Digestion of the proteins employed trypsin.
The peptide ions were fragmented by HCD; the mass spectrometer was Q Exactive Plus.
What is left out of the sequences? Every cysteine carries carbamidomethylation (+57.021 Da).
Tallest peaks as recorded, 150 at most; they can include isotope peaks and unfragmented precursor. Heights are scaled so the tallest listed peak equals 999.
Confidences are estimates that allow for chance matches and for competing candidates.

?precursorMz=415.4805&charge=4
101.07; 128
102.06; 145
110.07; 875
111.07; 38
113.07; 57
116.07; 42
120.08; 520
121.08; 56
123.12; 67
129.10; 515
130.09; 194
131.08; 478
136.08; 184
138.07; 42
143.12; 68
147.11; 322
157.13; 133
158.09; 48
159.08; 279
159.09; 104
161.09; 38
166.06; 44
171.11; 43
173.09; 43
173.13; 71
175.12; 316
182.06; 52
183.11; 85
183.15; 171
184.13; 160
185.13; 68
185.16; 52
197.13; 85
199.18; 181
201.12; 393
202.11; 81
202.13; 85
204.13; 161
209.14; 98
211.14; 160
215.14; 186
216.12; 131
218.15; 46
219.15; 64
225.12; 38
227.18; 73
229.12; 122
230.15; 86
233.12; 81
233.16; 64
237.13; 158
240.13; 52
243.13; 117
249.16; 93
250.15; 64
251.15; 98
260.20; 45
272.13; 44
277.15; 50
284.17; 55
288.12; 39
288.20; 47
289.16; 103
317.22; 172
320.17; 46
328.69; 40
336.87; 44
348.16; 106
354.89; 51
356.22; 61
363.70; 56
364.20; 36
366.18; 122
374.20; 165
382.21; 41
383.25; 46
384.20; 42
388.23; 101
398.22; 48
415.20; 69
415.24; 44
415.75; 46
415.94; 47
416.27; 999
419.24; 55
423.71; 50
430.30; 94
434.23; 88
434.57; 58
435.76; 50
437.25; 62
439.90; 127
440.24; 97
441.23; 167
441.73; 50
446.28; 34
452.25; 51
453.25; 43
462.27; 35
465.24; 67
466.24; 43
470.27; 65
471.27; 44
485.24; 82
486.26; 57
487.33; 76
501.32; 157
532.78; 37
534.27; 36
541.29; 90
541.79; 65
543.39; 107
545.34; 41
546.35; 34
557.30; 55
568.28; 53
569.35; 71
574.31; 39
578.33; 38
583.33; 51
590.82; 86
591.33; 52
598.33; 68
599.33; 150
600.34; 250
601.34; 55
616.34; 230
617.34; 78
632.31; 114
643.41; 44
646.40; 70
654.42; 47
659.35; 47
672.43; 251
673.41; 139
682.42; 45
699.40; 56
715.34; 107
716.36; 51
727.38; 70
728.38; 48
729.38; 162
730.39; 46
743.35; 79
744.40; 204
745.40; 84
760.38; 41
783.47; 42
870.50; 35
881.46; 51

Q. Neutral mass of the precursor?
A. That works out to 1657.893 Da: (m/z − 1.00728) × 4.

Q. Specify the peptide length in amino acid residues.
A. 14 residues in total.

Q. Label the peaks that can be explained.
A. 101.07 immonium Q; 102.06 immonium E; 110.07 immonium H; 111.07 immonium H iso1; 158.09 y1-NH3; 175.12 y1; 215.14 a2; 225.12 b2-H2O; 240.13 b4++; 243.13 b2; 272.13 y2-NH3; 289.16 y2; 348.16 internal-EVH-H2O; 363.70 y6-H2O++; 364.20 y6-H2O++ iso1; 366.18 internal-EVH; 388.23 y3; 437.25 internal-HVSL; 439.90 y11+++; 440.24 y11+++ iso1; 441.23 y7++; 441.73 y7++ iso1; 465.24 internal-EVHV; 466.24 internal-SLHQ; 501.32 y4; 532.78 y9-NH3++; 541.29 y9++; 541.79 y9++ iso1; 578.33 b5; 590.82 y10++; 591.33 y10++ iso1; 598.33 y5-H2O; 616.34 y5; 617.34 y5 iso1; 659.35 y11++; 727.38 y6-NH3; 728.38 y6-NH3 iso1; 744.40 y6; 745.40 y6 iso1; 881.46 y7

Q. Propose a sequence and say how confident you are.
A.
1. LEVHVSLHQDLVNR	firm

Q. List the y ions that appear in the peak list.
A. y1, y2, y3, y4, y5, y6, y7, y9, y10 and y11.